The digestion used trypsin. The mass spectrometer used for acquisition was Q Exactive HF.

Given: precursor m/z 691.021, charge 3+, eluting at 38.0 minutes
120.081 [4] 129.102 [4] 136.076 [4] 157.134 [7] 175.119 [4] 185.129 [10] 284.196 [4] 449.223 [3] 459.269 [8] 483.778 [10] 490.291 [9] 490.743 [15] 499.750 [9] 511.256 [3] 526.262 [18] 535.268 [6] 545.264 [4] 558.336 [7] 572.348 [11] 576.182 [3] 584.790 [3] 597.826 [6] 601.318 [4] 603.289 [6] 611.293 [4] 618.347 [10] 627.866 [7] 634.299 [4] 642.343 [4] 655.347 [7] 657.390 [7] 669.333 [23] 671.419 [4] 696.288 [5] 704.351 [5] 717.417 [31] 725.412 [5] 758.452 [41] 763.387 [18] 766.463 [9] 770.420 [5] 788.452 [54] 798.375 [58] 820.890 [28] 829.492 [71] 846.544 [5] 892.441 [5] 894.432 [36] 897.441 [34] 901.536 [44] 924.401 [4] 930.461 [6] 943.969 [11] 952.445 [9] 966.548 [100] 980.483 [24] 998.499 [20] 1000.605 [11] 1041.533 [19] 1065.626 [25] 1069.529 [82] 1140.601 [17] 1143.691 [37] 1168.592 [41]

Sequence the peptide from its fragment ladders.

Converting the precursor at m/z 691.021 (3+) to neutral mass gives 2070.041 Da.

y-ion ladder, read starting at the C-terminus, from H2O plus a proton (19.018):
y1 175.119: +156.101 = R
y ion 459.269: +284.150 = tentatively Q + R, order unknown
y ion 558.336: +99.067 = V
y ion 671.419: +113.083 = L/I
y ion 758.452: +87.033 = S
y ion 829.492: +71.040 = A
y ion 966.548: +137.056 = H
y ion 1065.626: +99.078 = V
Beyond the last y ion, up to the whole peptide (MH+): 1005.42 = a gap, left open

b ladder from the N-terminus, baseline proton = 1.007:
b2 185.129: +184.122 = tentatively A + L/I, order unknown
b3 284.196: +99.067 = V

Between the cleavages of b 284.196 and y 1065.626, by the precursor mass: 722.23 = a gap, left open

The steps fix <184.122>V<722.23>VHASLV<284.150>R, where a mass stands for residues that they leave open. Each L may be isoleucine.

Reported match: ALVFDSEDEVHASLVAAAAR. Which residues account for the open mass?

184.122: AL, 184.121 by calculation
722.23: FDSEDE, 722.240 by calculation
284.150: AAAA, 284.148 by calculation
Calculated mass 2070.038 Da; observed 2070.041 Da.

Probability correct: 99%
Marked peaks:
966.548  y10
829.492  y9
758.452  y8
894.432  y17(2+)
820.890  y16(2+)
1065.626  y11
763.387  y15(2+)
943.969  y18(2+)
483.778  y10(2+)
185.129  b2
459.269  y5
157.134  a2
655.347  y13(2+)
558.336  y6
284.196  b3
671.419  y7
120.081  F immonium
175.119  y1